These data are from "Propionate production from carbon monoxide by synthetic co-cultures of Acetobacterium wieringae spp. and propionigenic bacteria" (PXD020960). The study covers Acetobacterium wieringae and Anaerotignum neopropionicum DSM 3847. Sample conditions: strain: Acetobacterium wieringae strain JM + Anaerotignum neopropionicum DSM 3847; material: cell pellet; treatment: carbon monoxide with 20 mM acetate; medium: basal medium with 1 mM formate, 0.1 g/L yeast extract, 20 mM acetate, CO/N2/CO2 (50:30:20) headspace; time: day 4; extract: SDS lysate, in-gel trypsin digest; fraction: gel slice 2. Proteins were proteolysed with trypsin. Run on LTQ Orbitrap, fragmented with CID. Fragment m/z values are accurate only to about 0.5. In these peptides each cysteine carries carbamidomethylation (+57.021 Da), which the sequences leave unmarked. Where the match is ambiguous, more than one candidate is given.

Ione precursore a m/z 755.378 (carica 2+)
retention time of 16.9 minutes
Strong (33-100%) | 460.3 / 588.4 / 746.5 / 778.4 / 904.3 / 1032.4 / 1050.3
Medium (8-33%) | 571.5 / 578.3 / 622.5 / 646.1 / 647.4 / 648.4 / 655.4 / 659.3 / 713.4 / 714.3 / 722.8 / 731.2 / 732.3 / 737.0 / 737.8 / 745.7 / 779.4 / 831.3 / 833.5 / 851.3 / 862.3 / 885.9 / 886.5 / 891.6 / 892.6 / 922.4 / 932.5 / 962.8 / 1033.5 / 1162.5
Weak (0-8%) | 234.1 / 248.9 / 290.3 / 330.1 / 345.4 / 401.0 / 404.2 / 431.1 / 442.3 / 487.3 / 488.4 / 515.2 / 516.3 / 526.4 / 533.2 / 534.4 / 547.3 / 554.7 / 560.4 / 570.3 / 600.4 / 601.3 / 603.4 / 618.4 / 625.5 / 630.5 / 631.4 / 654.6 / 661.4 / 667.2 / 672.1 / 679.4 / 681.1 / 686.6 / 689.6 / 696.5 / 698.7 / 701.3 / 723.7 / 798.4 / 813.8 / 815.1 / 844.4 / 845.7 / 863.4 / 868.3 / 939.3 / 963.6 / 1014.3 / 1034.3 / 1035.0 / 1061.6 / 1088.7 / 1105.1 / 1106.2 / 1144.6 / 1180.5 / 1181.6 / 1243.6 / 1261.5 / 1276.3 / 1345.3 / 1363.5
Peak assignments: y2 +SK (234.1), y4 +PE (460.3), y5 +Q (588.4), y6 +A (659.3), y8 +AT (831.3), y9 +T (932.5), y10 +E (1061.6), y11 +T (1162.5), y12 +V (1261.5), b5 (578.3), b6 +T (679.4), b8 +AT (851.3), b9 +A (922.4), b10 +Q (1050.3), b13 +PES (1363.5), y5-H2O (570.3), y11-H2O (1144.6), y12-H2O (1243.6), y12-H2O^2 (622.5), b3-H2O (330.1), b4-H2O (431.1), b5-H2O (560.4), b6-H2O (661.4), b7-H2O (732.3), b8-H2O (833.5), b9-H2O (904.3), b10-H2O (1032.4), prec-H2O^2 (746.5)
Ranked matches:
* TFVTETATAQPESK - secure, 99%
Mods: none; Calculated monoisotopic mass: 1508.7359 Da; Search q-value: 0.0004; Observed mass: 1508.741 Da; Order taken from the database: T1-F2, A7-T8, P11-E12